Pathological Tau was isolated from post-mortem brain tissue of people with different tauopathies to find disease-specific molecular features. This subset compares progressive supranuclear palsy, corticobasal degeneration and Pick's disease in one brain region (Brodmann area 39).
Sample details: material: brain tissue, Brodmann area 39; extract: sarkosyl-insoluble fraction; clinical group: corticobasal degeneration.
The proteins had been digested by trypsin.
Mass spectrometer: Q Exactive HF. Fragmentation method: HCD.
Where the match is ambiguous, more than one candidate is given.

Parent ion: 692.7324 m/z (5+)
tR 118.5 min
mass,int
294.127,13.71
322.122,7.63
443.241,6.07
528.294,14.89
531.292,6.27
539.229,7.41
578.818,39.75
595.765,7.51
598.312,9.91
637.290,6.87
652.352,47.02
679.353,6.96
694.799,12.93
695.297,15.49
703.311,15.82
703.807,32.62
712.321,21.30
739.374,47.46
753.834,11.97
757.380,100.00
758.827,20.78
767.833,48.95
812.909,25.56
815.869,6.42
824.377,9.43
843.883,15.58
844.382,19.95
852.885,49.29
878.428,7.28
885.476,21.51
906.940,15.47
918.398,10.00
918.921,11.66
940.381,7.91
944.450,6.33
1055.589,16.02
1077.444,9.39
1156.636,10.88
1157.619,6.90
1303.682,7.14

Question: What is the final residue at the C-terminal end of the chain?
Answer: Arginine [R].

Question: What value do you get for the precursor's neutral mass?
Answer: Applying (m/z − 1.00728) × 5 yields 3458.626 Da.

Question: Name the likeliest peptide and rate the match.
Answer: EGSTHNWQHITDQIGMFC(+71.04)FTGLKPEQVER
Confidence in the match: 0.99

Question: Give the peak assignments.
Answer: FC(+71.04)-CO internal (294.13), FC(+71.04) internal (322.12), y7++ (443.24), y9++ (528.29), y4+ (531.29), b9++ (539.23), y10++ (578.82), b10++ (595.77), b11-H2O++ (637.29), y11++ (652.35), b12-H2O++ (694.80), b12-NH3++ (695.30), b12++ (703.81), y12++ (739.37), y6+ (757.38), b13-H2O++ (758.83), b13++ (767.83), y13++ (812.91), b14-NH3++ (815.87), b14++ (824.38), b15-H2O++ (843.88), b15-NH3++ (844.38), b15++ (852.89), y14++ (878.43), y7+ (885.48), y15++ (906.94), b16++ (918.40), b8+ (940.38), y9+ (1055.59), b9+ (1077.44), y10+ (1156.64), y11+ (1303.68)

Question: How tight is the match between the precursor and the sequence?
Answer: +3.5 ppm, based on a calculated m/z of 692.7300.